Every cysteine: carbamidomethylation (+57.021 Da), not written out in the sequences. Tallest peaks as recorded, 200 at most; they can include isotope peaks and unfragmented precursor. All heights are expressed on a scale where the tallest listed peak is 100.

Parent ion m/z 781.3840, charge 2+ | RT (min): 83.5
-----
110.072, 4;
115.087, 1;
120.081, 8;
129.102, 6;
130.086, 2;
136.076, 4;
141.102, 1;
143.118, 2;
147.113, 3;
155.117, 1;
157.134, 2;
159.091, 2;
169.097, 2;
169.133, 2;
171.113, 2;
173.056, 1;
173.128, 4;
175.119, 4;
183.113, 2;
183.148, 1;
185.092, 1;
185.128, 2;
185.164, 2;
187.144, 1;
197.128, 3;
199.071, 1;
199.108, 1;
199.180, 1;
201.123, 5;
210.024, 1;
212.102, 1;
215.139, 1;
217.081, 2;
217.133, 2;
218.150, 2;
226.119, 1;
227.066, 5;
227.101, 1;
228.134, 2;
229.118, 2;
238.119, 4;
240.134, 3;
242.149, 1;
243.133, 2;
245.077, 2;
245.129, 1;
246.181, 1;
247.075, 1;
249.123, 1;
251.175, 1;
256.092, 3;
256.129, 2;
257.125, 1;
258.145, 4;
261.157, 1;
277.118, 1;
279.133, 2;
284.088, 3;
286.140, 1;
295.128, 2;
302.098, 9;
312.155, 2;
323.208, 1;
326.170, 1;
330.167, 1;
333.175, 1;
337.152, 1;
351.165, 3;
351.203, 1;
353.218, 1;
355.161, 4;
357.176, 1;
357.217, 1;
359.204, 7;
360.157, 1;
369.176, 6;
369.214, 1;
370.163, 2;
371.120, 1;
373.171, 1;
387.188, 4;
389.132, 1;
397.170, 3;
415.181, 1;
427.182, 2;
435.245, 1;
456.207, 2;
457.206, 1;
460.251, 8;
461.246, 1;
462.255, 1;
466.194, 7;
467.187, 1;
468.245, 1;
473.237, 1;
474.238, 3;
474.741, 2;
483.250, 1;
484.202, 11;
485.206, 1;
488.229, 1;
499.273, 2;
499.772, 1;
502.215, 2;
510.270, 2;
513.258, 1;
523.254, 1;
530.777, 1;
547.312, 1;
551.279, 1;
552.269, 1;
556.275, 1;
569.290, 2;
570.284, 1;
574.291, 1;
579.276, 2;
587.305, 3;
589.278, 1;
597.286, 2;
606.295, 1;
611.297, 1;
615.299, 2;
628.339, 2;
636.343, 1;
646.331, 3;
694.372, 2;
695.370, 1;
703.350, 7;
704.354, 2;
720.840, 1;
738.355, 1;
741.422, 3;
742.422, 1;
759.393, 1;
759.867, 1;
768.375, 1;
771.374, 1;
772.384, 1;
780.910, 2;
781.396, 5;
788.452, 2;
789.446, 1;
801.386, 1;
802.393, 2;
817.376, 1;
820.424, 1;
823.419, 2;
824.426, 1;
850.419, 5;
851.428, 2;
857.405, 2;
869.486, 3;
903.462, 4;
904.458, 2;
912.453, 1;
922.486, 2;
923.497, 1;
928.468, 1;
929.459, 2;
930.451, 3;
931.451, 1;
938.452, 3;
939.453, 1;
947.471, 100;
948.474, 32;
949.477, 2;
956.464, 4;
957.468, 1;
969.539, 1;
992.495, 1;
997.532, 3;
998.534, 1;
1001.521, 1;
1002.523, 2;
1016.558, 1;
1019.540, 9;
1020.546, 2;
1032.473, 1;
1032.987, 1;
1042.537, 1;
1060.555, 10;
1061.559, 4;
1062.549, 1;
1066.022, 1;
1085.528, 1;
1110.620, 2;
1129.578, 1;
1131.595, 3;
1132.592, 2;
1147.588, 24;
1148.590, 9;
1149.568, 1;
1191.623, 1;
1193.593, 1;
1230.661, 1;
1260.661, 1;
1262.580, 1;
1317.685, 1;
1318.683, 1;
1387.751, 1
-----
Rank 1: EDGLSLPFGWTPSR
How sure: confident
Modified residues: none
Calculated mass: 1560.7573 Da
Mass error: -2.4 ppm
Bond coverage: 11 of 13
Protein: Eosinophil peroxidase (EPX, P11678)
Taxon: Homo sapiens
Peak labels:
120.081 imm(F)
143.118 internal GL-28
159.091 imm(W)
171.113 internal GL
173.056 internal DG
173.128 internal LS-28
175.119 y1
183.113 internal LS-18
185.092 internal PS
199.108 internal TP
201.123 internal LS
217.081 a2
217.133 internal PF-28
227.066 b2-18
240.134 internal GLS-18
245.077 b2
245.129 internal PF
258.145 internal GLS
284.088 b3-18
286.140 internal DGL
302.098 b3
359.204 y3
373.171 internal DGLS
387.188 a4
397.170 b4-18
415.181 b4
460.251 y4
474.238 y8^2
474.741 y8^2 M+1
484.202 b5-18
485.206 b5-18 M+1
488.229 internal PFGW
502.215 b5
530.777 y9^2
574.291 y10^2
587.305 a6
589.278 internal PFGWT
597.286 b6-18
615.299 b6
646.331 y5
703.350 y6
704.354 y6 M+1
772.384 p-18^2
850.419 y7
851.428 y7 M+1
929.459 y8-18
930.451 y8-17
931.451 y8-17 M+1
947.471 y8
948.474 y8 M+1
949.477 y8 M+2
1042.537 y9-18
1060.555 y9
1061.559 y9 M+1
1129.578 y10-18
1147.588 y10
1148.590 y10 M+1
1260.661 y11
1317.685 y12
1318.683 y12 M+1

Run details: Sample: Homo sapiens. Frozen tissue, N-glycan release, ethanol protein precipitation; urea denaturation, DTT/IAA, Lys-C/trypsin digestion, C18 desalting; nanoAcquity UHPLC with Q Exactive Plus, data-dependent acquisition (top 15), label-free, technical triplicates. Fragmentation technique: HCD.